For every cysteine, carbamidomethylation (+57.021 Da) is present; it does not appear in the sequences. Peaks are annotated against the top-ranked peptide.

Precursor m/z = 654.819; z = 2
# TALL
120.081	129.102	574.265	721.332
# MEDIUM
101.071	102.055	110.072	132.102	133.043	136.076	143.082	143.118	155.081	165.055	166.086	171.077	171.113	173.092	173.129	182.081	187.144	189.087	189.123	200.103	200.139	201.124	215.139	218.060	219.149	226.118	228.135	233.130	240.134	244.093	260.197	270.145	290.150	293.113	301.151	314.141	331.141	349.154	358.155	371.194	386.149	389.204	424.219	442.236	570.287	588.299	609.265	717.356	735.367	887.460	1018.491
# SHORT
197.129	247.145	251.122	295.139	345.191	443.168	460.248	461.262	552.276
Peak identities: {"y1": 132.102, "y2": 189.123, "y3": 349.154, "y6": 574.265, "y7": 721.332, "b2": 189.087, "b4": 389.204, "b6": 588.299, "b7": 735.367, "y2-H2O": 171.113, "y3-H2O": 331.141, "b2-H2O": 171.077, "b3-H2O": 270.145, "b4-H2O": 371.194, "b6-H2O": 570.287, "b7-H2O": 717.356, "PG internal": 155.081, "TA internal": 173.092, "TV-CO internal": 173.129, "AQ internal": 200.103, "TV internal": 201.124, "CG internal": 218.060, "PGA internal": 226.118, "TAQ internal": 301.151, "PGAC internal": 386.149, "PGACG internal": 443.168, "imm. Q": 101.071, "imm. F": 120.081, "imm. C(cam)": 133.043}
Ranked matches:
- STVTAQFPGACGL | 0.99
Modifications: only the fixed ones
Formula: C56H89N15O19S
Calculated mass: 1307.6180 Da
Share of listed intensity explained: 56%
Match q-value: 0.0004
Protein match: TAR DNA-binding protein 43 (TARDBP, Q13148)
Protein positions: 29-41
Order taken from the database: S1-T2, V3-T4, A5-Q6, P8-A10

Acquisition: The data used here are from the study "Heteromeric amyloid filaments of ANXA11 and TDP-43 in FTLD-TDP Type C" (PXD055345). Derived from Homo sapiens. Conditions of this sample: material: prefrontal cortex, sarkosyl-insoluble filament extract; clinical group: FTLD-TDP type C; extract: sarkosyl-insoluble, chymotrypsin digest; fraction: 3. The digest was prepared with chymotrypsin. Instrument: Q Exactive Plus (fragmentation by HCD).